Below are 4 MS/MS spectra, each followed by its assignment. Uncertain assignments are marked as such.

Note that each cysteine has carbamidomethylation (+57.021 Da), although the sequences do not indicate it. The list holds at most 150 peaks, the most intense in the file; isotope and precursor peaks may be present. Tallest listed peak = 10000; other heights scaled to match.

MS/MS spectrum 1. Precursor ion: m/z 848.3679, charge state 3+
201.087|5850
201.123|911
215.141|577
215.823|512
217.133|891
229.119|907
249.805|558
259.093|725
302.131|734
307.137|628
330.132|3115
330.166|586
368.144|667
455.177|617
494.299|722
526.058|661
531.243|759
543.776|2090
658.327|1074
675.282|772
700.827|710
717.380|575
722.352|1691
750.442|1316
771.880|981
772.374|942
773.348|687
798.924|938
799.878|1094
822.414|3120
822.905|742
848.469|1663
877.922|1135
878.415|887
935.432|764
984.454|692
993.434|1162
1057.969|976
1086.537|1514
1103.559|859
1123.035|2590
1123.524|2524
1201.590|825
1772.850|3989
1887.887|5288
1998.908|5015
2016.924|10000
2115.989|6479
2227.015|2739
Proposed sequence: AEEVEDETVELDVS(+79.97)DEEMAR(+6.02)R(+6.02)
P(correct): 95%
Competing matches: n/a
What each peak is: y16(2+) (993.434), y17(2+) (1057.969), b2 (201.087), b3 (330.132), y9-H3PO4 (1086.537), y9-H3PO4(2+) (543.776), y10-H3PO4 (1201.590), y12-H3PO4(2+) (722.352), y13-H3PO4(2+) (771.880), y14-H3PO4(2+) (822.414), y15-H3PO4 (1772.850), y16-H3PO4 (1887.887), y17-H3PO4 (2016.924), y18-H3PO4 (2115.989), y19-H3PO4(2+) (1123.035), a3 (302.131), TV internal (201.123), EV internal (229.119), EE internal (259.093), ETV internal (330.166)

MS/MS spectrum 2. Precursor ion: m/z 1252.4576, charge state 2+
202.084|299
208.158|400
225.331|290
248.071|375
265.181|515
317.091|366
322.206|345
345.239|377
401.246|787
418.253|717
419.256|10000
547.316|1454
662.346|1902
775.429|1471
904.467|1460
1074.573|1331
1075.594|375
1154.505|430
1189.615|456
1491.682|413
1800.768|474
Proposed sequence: CSS(+79.97)S(+79.97)SGGGSSGDEDGLELDGAPGGGK(+4.03)
P(correct): 15%
Competing matches: CSS(+79.97)SSGGGSS(+79.97)GDEDGLELDGAPGGGK(+4.03) (confidence 15%); CSS(+79.97)SSGGGS(+79.97)SGDEDGLELDGAPGGGK(+4.03) (confidence 10%); CSS(+79.97)SS(+79.97)GGGSSGDEDGLELDGAPGGGK(+4.03) (confidence 10%)
Too few site-determining ions to place the modification firmly.
What each peak is (top candidate): y2 (208.158), y3 (265.181), y4 (322.206), y5 (419.256), y7 (547.316), y8 (662.346), y9 (775.429), y10 (904.467), y12 (1074.573), y13 (1189.615), b2 (248.071), b3-H3PO4 (317.091), SGG internal (202.084)

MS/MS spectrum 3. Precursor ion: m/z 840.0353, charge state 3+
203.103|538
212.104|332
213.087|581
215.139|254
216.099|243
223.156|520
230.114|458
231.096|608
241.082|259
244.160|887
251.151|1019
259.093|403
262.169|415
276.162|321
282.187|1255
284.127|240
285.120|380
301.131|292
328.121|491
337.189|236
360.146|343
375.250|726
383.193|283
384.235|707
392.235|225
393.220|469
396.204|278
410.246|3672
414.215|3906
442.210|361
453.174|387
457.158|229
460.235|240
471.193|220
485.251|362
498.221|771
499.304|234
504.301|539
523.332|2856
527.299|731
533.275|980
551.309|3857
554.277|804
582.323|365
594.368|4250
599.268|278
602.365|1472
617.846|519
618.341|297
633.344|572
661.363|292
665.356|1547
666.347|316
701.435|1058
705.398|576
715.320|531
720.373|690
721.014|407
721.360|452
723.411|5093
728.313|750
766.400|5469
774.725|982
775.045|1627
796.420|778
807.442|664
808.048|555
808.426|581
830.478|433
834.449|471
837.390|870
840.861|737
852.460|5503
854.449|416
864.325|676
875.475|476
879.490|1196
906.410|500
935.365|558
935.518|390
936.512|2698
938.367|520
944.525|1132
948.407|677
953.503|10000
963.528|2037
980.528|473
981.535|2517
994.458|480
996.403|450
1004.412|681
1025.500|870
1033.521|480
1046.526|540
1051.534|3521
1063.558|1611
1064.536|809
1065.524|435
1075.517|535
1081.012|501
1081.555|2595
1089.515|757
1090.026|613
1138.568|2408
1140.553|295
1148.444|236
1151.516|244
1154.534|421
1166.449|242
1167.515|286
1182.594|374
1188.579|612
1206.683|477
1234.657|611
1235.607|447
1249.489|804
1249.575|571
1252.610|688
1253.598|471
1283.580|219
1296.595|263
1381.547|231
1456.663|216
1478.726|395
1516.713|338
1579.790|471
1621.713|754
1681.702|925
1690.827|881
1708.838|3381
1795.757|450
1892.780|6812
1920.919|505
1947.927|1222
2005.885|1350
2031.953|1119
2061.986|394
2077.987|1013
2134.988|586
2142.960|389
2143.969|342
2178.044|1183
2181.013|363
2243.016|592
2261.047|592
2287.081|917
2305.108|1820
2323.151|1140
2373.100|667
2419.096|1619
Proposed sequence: FTVHS(+79.97)PDASSGTNSNGITNPCIR(+6.02)
P(correct): 75%
Competing matches: FT(+79.97)VHSPDASSGTNSNGITNPCIR(+6.02) (confidence 10%)
Too few site-determining ions to place the modification firmly.
What each peak is (top candidate): y4 (551.309), y4(2+) (276.162), y5 (665.356), y6 (766.400), y7 (879.490), y8 (936.512), b4 (485.251), b7 (864.325), b8 (935.365), b11 (1166.449), b13 (1381.547), y9-NH3 (1033.521), y14-H2O (1478.726), b5-H3PO4 (554.277), b8-H3PO4 (837.390), b9-H2O (1004.412), b11-H2O (1148.444), b12-H2O (1249.489), b13-H3PO4 (1283.580)

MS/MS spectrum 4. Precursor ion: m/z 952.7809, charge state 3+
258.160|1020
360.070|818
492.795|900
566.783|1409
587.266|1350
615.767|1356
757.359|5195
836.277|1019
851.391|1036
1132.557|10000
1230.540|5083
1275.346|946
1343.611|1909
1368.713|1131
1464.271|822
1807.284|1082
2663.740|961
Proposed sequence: WVEENVPSSVTDVALPALLDS(+79.97)DEER(+6.02)
P(correct): 60%
Competing matches: n/a
What each peak is: y6 (836.277), y10 (1230.540), y10(2+) (615.767), b6 (757.359), b12 (1343.611), y7-H3PO4 (851.391), y10-H3PO4 (1132.557), y10-H3PO4(2+) (566.783), a2 (258.160), PSSVTD internal (587.266)

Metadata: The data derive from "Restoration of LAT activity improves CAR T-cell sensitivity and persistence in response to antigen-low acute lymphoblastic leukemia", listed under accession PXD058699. The sample is from Homo sapiens. Digestion: trypsin. Note that the instrument was Q Exactive HF-X. Processing: isotope clusters collapsed and converted to charge 1; other peaks left as measured.